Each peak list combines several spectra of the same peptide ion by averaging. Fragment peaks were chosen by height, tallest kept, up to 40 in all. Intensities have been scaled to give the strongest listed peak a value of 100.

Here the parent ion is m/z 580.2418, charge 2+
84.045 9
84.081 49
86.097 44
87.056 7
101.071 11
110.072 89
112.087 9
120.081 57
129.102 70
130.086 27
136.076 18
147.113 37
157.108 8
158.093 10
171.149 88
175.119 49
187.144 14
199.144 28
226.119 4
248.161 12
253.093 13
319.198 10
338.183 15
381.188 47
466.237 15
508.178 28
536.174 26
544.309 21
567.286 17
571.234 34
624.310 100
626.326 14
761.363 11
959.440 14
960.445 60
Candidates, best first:
  Q[Gln->pyro-Glu]GN[Deamidated]DHGTQYR [firm, 99%]
Theoretical neutral mass: 1158.4690 Da | Intensity explained: 48% | Cleavages seen: 6 of 9 | From protein: Peptide methionine sulfoxide reductase MsrA (msrA, P0A744) | Location: 127-136 | Stretches of unproven order: Q1-D4
Explained peaks: y1 at 175.12 | y2 at 338.18 | y3 at 466.24 | y4 at 567.29 | y5 at 624.31 | y6 at 761.36 | y6(2+) at 381.19 | b5 at 536.17 | y1-18 at 157.11 | y1-17 at 158.09 | a1 at 84.05 | a5 at 508.18 | prec-18(2+) at 571.23 | DH internal at 253.09 | imm(Q) at 101.07 | imm(H) at 110.07 | imm(R-17) at 112.09 | imm(Y) at 136.08

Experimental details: The specimen is from Escherichia coli. Fragmentation: HCD.